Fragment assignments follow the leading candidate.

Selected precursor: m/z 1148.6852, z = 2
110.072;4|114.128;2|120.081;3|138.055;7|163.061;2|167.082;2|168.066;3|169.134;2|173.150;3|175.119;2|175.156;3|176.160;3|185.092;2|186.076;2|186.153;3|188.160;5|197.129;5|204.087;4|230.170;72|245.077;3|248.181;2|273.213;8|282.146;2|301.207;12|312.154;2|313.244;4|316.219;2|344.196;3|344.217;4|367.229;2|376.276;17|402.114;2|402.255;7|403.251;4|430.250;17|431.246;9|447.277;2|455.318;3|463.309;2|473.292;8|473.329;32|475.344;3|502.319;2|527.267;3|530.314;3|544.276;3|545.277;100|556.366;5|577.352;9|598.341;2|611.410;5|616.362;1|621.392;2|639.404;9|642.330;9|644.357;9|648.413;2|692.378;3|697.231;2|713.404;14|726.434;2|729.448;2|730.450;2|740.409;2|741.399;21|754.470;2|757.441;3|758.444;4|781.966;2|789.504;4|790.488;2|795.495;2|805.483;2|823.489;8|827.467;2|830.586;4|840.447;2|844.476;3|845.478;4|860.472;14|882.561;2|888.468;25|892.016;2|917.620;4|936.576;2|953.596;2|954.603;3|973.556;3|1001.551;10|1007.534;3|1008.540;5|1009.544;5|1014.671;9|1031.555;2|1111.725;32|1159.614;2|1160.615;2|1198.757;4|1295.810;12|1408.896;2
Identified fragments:
120.081 → F immonium
167.082 → internal PS-18
169.134 → internal PV-28
185.092 → internal PS
197.129 → internal PV
230.170 → intact tag
245.077 → internal ED
273.213 → a1
282.146 → internal PSP
301.207 → b1
312.154 → internal DPV
344.196 → internal PVF
376.276 → y1
402.255 → a2
430.250 → b2
455.318 → y2-18
473.329 → y2
527.267 → b3-18
545.277 → b3
639.404 → y8-18^2
642.330 → b4
648.413 → y8^2
713.404 → a5
741.399 → b5
823.489 → internal PSPPSK(+229.16)
830.586 → y3
860.472 → a6
888.468 → b6
917.620 → y4
973.556 → a7
1001.551 → b7
1014.671 → y5
1111.725 → y6
1198.757 → y7
1295.810 → y8
1408.896 → y9
Assignment: (+229.16)-AEDPVFLPSPPSK(+229.16)PK(+229.16) 99%
Mods: a TMT 6/10/11-plex tag on the N-terminus, a TMT 6/10/11-plex tag on K13 and a TMT 6/10/11-plex tag on K15 | Calculated mass: 2295.3447 Da | Source protein: Titin (Ttn, A2ASS6) | Residues: 27866-27880 | Observed mass: 2295.356 Da | Stretches of unproven order: none
Apparently also in the isolation window: (+229.16)-NSVNLSWQQPAFDGGSK(+229.16), charge 2, m/z 1147.11; its peaks: b2 431.246, y2 463.309, b3 530.314, y4 577.352, b4 644.357, y5 692.378, b5 757.441, b6 844.476, y8 1007.534

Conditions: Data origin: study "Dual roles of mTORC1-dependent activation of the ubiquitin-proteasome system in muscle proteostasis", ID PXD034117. The sample under study is from Mus musculus. Conditions of this sample: material: skeletal muscle. Digest: trypsin. Acquisition instrument: Q Exactive HF.